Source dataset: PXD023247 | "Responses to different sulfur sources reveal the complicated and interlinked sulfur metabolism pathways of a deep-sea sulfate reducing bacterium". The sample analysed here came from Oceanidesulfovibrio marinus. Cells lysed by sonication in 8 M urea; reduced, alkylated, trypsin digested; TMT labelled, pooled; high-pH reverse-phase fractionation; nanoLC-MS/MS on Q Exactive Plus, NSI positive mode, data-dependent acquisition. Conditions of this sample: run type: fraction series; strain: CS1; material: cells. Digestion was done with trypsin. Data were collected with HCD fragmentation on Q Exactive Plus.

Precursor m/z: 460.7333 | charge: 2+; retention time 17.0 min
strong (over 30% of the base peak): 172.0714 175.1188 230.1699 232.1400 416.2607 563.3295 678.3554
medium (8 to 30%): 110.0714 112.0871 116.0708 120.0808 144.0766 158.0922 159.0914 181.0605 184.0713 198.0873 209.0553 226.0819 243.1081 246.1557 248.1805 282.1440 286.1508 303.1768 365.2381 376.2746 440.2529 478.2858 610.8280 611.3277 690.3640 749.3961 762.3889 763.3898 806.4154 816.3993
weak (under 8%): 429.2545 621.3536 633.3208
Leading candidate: NGADFLQR
Certainty: very strong
Mods: none
Elemental formula: C39H61N13O13
Monoisotopic mass: 919.4512 Da
Bond coverage: 7 of 7
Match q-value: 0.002
From protein: ABC transporter substrate-binding protein (DQK91_16210, A0A6P1ZEA1)
Residues: 171-178
Protein's organism: Oceanidesulfovibrio marinus
Order not fixed by the main ion series: none
Marked peaks: {"y1+": 175.12, "y5+": 678.36, "y4+": 563.33, "b2+": 172.07, "y3+": 416.26, "immonium F": 120.08, "y2+": 303.18, "y1-NH3+": 158.09, "y7+": 806.42, "b3-NH3+": 226.08, "a2+": 144.08, "y6+": 749.40, "b3+": 243.11, "y2-NH3+": 286.15, "immonium R-NH3": 112.09}